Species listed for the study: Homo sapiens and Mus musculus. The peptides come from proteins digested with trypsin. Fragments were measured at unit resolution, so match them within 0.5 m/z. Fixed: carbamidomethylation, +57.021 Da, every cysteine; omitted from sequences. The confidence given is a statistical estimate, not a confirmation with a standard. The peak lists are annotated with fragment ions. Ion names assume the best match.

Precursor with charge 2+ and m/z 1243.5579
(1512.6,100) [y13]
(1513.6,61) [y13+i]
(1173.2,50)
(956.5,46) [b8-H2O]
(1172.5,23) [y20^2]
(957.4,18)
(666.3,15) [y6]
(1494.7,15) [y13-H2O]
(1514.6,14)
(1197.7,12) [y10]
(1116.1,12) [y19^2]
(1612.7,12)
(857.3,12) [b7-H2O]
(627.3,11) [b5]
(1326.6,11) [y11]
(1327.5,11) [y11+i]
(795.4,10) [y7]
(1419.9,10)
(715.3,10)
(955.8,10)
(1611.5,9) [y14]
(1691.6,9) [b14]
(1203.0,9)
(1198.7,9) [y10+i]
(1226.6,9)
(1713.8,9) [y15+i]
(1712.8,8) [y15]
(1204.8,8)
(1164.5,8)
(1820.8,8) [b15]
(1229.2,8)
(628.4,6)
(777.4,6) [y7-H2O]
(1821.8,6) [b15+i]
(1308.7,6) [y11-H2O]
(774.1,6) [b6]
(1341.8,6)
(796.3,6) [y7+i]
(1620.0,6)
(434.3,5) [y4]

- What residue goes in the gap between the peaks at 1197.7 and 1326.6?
  The gap equals 128.9 and corresponds to glutamate (E), which has a residue mass of 129.0.

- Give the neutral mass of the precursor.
  Multiplying (m/z − 1.00728) by 2 gives a neutral mass of 2485.101 Da.

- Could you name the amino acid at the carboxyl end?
  K = lysine.

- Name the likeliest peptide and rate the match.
  (+43.01)-VIQNEFTVGEECELETMTGEK, probability 0.90

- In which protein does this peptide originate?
  Fatty acid-binding protein, liver (FABP1, P07148, Homo sapiens), residues 58 to 78 (not unique: other genes encoding it, 1).

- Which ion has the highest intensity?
  Peak m/z 1512.6 -> y13: the last 13 residues (GEECELETMTGEK), charge 1+.

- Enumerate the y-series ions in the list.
  y4, y6, y7, y10, y11, y13, y14, y15, y19 and y20.

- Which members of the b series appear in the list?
  b5, b6, b14 and b15.